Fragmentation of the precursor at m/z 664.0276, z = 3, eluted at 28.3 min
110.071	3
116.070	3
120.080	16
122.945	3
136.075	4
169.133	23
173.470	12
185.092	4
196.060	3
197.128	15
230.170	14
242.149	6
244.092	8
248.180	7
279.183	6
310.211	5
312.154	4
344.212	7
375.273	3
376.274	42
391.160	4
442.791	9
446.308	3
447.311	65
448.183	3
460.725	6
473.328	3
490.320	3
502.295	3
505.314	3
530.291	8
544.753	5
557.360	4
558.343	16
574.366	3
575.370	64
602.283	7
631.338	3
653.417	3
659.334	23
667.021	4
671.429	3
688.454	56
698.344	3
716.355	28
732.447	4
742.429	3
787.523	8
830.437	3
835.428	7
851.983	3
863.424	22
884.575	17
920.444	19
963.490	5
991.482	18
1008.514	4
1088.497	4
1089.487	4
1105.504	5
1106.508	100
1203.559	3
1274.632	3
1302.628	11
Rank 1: [+229.1629]-NWEGFGADPVLQAK[+229.1629]
Probability: 99%
Theoretical neutral mass: 1989.0726 Da
Precursor error: -5.8 ppm
Intensity explained: 85%
Bonds covered: 13 of 13
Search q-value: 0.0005
Protein match: beta-glucosidase (CTHT_0065450, G0SG87)
Protein positions: 136-149
Organism: Chaetomium thermophilum
Neutral mass: 1989.061 Da
Fragment matches: {"immonium F": 120.080, "internal PV-CO": 169.133, "internal PV": 197.128, "intact tag": 230.170, "internal LQ": 242.149, "internal GAD": 244.092, "internal PVL": 310.211, "internal DPV": 312.154, "b1": 344.212, "y1": 376.274, "internal EGFG": 391.160, "y6++": 442.791, "y2": 447.311, "a2": 502.295, "b2": 530.291, "y3-H2O": 557.360, "y3-NH3": 558.343, "y3": 575.370, "a3": 631.338, "b3": 659.334, "y4-NH3": 671.429, "y4": 688.454, "b4-H2O": 698.344, "b4": 716.355, "y5": 787.523, "a5": 835.428, "b5": 863.424, "y6": 884.575, "b6": 920.444, "a7": 963.490, "b7": 991.482, "b8-H2O": 1088.497, "b8-NH3": 1089.487, "b8": 1106.508, "b9": 1203.559, "a10": 1274.632, "b10": 1302.628}

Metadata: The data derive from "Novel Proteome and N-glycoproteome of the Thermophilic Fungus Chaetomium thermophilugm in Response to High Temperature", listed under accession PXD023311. Species of origin: Thermochaetoides thermophila. Digested with trypsin. Acquisition: HCD on Q Exactive Plus.